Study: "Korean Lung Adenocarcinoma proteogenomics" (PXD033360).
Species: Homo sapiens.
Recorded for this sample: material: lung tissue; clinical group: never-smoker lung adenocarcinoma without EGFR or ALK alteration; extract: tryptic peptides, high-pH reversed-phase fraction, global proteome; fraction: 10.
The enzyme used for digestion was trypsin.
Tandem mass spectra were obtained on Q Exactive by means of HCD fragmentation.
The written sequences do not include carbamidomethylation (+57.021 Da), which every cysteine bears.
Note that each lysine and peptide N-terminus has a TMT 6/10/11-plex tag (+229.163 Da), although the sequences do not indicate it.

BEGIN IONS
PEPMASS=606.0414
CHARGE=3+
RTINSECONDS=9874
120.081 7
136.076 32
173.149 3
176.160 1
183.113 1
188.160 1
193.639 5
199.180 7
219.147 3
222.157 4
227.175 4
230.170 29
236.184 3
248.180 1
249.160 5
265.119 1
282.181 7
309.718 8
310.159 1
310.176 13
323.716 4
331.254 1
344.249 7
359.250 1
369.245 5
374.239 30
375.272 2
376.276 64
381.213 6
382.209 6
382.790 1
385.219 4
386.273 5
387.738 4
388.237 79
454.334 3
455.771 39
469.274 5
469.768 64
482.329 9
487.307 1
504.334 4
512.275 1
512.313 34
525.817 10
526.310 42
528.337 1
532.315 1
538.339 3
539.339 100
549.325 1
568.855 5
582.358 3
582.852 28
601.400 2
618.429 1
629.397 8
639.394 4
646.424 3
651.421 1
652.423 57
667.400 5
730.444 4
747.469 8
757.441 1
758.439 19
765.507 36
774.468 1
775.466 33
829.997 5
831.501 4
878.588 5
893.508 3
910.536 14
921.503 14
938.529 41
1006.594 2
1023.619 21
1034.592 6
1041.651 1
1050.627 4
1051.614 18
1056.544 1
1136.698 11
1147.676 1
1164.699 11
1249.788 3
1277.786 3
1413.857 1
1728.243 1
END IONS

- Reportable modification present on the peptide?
  No, none.

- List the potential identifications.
  #1 RLFEYILLYK (99%)

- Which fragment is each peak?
  y1+ at 376.276 | y2+ at 539.339 | y3+ at 652.423 | y4+ at 765.507 | y5+ at 878.588 | y6+ at 1041.651 | b1+ at 386.273 | b1++ at 193.639 | b3+ at 646.424 | b3++ at 323.716 | b4+ at 775.466 | b4++ at 388.237 | b5+ at 938.529 | b5++ at 469.768 | b6+ at 1051.614 | b6++ at 526.310 | b7+ at 1164.699 | b7++ at 582.852 | b8+ at 1277.786 | b8++ at 639.394 | y1-NH3+ at 359.250 | b2-NH3+ at 482.329 | b3-NH3+ at 629.397 | b4-NH3+ at 758.439 | b5-NH3+ at 921.503 | b6-NH3+ at 1034.592 | b7-NH3+ at 1147.676 | a3+ at 618.429 | a4+ at 747.469 | a5+ at 910.536 | a6+ at 1023.619 | a7+ at 1136.698 | a8+ at 1249.788 | IL-CO internal at 199.180 | IL internal at 227.175 | immonium F at 120.081 | immonium Y at 136.076 | cleaved tag at 230.170

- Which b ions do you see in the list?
  b1, b3, b4, b5, b6, b7 and b8.

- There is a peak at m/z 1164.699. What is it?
  Assignment for m/z 1164.699: b7+, i.e. the first 7 residues (RLFEYIL), charge 1+.

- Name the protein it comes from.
  Mammalian ependymin-related protein 1 (EPDR1, Q9UM22), residues 90 to 99.

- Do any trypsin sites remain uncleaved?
  After R1; 1 in total.